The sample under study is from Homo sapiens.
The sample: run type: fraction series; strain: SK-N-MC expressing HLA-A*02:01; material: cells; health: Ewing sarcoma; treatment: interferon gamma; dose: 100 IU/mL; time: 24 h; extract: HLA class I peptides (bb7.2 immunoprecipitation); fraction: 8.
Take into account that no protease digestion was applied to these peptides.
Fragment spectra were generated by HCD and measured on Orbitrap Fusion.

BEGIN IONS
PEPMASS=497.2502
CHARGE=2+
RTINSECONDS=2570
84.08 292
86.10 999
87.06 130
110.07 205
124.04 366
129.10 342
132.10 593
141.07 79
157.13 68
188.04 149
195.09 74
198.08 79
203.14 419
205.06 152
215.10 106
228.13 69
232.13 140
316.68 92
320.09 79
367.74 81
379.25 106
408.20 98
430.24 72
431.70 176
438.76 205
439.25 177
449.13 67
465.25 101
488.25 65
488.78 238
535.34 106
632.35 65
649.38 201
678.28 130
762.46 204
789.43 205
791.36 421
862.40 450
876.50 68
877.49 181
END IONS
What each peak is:
ion	m/z
y(1) +L	132.10
y(2) +A	203.14
y(7)	789.43
b(2) +GM(ox)	205.06
b(3) +D	320.09
b(4) +E	449.13
b(6) +KT	678.28
b(7) +I	791.36
b(8) +A	862.40
b(8)(2+)	431.70
b(2)-CH4SO	141.07
p-CH4SO(2+)	465.25
p-H2O(2+)	488.25
imm K-NH3	84.08
imm L/I	86.10
Leading candidate: GM(ox)DEKTIAL - high, 99%
Molecular formula: C41H72N10O16S
Precursor error: +1.0 ppm
Explained intensity: 54%
Backbone bonds with an ion: 6 of 8
Protein match: Leukocyte surface antigen CD47 (CD47, Q08722)
Residues the ladder does not order: G1-M2, K5-T6